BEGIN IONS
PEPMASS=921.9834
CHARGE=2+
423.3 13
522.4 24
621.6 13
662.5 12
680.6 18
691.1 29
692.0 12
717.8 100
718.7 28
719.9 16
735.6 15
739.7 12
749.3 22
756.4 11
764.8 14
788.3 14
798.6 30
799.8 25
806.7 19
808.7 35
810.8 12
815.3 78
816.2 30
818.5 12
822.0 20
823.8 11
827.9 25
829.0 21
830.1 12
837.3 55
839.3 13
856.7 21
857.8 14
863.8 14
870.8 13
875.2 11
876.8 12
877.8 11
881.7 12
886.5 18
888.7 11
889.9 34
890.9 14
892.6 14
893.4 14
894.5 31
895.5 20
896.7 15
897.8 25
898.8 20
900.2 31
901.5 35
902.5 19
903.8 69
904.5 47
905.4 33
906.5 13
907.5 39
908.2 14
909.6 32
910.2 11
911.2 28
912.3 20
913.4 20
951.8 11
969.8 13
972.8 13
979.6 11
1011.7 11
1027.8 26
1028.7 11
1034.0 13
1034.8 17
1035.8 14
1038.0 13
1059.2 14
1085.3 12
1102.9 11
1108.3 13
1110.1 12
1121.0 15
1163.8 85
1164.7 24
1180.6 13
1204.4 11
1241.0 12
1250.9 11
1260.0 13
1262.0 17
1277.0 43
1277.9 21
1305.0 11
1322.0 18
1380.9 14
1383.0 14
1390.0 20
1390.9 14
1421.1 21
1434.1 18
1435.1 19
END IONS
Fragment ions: y3 at 423.3, y4 at 522.4, y10 at 1163.8, y11 at 1277.0, y14²⁺ at 808.7, y15²⁺ at 837.3, b7 at 680.6, b7-H2O at 662.5, y10+i at 1164.7, y11+i at 1277.9
Best match: AVGPELIENNANVVEFK
Confidence in the match: 99%
Explained intensity: 16%

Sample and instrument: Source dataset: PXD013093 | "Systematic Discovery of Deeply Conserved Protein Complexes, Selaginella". Biological source: Selaginella moellendorffii. Proteolytic enzyme: trypsin. Spectra were acquired on Orbitrap Fusion Lumos. Fragment masses are of low resolution, good to about 0.5 m/z.